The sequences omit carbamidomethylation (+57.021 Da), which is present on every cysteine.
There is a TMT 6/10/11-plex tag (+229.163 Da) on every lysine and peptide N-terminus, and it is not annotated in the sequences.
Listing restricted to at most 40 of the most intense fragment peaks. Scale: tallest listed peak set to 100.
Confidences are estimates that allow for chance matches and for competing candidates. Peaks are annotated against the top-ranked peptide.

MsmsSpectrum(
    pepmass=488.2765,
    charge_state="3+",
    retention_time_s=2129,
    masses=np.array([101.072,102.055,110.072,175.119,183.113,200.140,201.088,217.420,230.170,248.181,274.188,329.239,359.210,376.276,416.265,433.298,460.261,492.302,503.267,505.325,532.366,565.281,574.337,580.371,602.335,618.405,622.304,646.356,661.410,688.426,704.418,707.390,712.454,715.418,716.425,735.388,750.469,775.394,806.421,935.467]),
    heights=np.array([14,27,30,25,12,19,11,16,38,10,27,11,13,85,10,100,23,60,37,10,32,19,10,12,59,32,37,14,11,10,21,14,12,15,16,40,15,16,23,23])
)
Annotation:
101.07 → Imm-Q
102.06 → Imm-E
175.12 → y1
230.17 → cleaved tag
329.24 → b1
416.27 → y3
492.30 → b2
646.36 → y5
688.43 → b4
775.39 → y6
Assignment: VYPVETELQR [0.90]
Chemical formula: C63[13C]4H108N15[15N]O20 | Theoretical neutral mass: 1461.8030 Da | Cleavages seen: 6 of 9 | Protein match: Acyl-CoA dehydrogenase family, member 10 (Acad10, A0ABZ3NNP8) | Residues: 678-687 | Observed mass: 1461.808 Da | Residues the ladder does not order: P3-V4, T6-E7, L8-Q9

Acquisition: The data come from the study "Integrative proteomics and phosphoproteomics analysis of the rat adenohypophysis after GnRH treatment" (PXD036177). The biological material was derived from Rattus norvegicus. Conditions of this sample: material: adenohypophysis; multiplexed conditions: negative control and GnRH (gonadorelin) treated. Protease: trypsin. Fragmentation was carried out by HCD, with Q Exactive HF as the instrument.